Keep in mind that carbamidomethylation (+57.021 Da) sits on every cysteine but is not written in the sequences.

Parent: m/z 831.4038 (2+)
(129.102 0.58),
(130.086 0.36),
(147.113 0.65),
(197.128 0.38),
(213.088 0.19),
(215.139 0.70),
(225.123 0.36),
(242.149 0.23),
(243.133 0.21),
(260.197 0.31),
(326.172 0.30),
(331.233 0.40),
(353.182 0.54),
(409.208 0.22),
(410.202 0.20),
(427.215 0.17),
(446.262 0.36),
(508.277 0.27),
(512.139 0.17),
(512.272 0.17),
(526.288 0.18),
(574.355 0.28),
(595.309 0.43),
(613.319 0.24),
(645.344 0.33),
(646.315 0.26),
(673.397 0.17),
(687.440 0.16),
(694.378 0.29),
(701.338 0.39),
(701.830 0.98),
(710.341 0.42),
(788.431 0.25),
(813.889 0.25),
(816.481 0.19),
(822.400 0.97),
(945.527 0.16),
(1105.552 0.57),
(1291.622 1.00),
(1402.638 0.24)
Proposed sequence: ELQGECEELKDALK (99%)
Modified residues: only the fixed ones; Calculated mass: 1660.7978 Da; Error: -2.9 ppm; Explained intensity: 71%; Protein's organism: Nematostella vectensis; Neutral mass: 1660.793 Da; Residues whose order the peaks leave open: E1-L2, G4-E5
Interpreted peaks: [(1291.62, "y11"), (701.83, "y12-NH3^2"), (822.40, "parent-H2O^2"), (215.14, "a2"), (147.11, "y1"), (129.10, "y1-H2O"), (1105.55, "y9"), (353.18, "b3-H2O"), (710.34, "y12^2"), (331.23, "y3"), (701.34, "y12-H2O^2"), (225.12, "b2-H2O"), (130.09, "y1-NH3"), (446.26, "y4"), (260.20, "y2"), (574.36, "y5"), (646.32, "y11^2"), (242.15, "int(LQ)"), (243.13, "b2"), (410.20, "b4-H2O"), (816.48, "y7"), (945.53, "y8"), (687.44, "y6")]

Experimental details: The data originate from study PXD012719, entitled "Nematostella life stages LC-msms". Sampled organism(s): Nematostella vectensis. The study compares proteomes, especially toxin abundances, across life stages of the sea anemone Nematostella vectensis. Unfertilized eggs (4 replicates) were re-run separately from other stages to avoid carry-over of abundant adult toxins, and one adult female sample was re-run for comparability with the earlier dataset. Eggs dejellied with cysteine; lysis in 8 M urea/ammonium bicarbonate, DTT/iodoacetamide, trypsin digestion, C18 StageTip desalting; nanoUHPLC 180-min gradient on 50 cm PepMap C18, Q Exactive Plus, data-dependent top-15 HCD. The proteins were cleaved with trypsin. The peptide ions were fragmented by HCD.